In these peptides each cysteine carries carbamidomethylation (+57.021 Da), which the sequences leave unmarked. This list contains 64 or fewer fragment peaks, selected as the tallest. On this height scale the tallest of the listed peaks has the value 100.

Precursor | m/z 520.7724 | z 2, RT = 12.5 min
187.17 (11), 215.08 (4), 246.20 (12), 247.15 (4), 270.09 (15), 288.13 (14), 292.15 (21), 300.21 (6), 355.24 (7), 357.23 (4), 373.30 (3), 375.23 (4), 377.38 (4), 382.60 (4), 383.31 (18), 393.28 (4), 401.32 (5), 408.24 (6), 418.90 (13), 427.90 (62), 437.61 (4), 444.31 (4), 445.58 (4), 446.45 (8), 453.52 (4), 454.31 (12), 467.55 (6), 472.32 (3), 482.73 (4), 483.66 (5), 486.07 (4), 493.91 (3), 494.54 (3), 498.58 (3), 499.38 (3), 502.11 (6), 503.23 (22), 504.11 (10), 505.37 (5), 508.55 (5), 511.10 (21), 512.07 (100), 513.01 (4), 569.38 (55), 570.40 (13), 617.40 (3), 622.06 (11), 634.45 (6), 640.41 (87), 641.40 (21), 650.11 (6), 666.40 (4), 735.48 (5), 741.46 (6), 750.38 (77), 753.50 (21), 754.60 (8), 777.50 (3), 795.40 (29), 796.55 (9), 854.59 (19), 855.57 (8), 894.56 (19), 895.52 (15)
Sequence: GETIAGHEVK, firm, 99%
Mods: none; Precursor mass error: +0.4 ppm; Share of listed intensity explained: 65%; Bond coverage: 7 of 9; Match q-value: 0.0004; Protein: Dihydroxy-acid dehydratase (ilvD, P51785); Residues: 351-360; Organism: Bacillus subtilis; Neutral mass: 1039.530 Da; Peptide ends: one end was not made by the enzyme
Annotated peaks: 187.17 [b2], 246.20 [y2], 270.09 [b3-H2O], 288.13 [b3], 357.23 [y3-H2O], 373.30 [a4], 375.23 [y3], 377.38 [y7 2+], 383.31 [b4-H2O], 401.32 [b4], 418.90 [y8-H2O 2+], 427.90 [y8 2+], 444.31 [a5], 454.31 [b5-H2O], 472.32 [b5], 512.07 [parent-H2O 2+], 569.38 [y5], 570.40 [y5 M+1], 640.41 [y6], 641.40 [y6 M+1], 666.40 [b7], 735.48 [y7-H2O], 753.50 [y7], 754.60 [y7 M+1], 777.50 [b8-H2O], 795.40 [b8], 796.55 [b8 M+1], 854.59 [y8], 855.57 [y8 M+1], 894.56 [b9]

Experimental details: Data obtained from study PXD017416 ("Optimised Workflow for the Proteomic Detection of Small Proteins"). Derived from Bacillus subtilis subsp. subtilis str. 168. Experimental condition: strain: 168 trp+; material: cells (intracellular proteins); extract: Lys-C digest; method: LTQ Orbitrap Elite, CID. Fragmentation = CID. Fragment masses are of low resolution, good to about 0.5 m/z.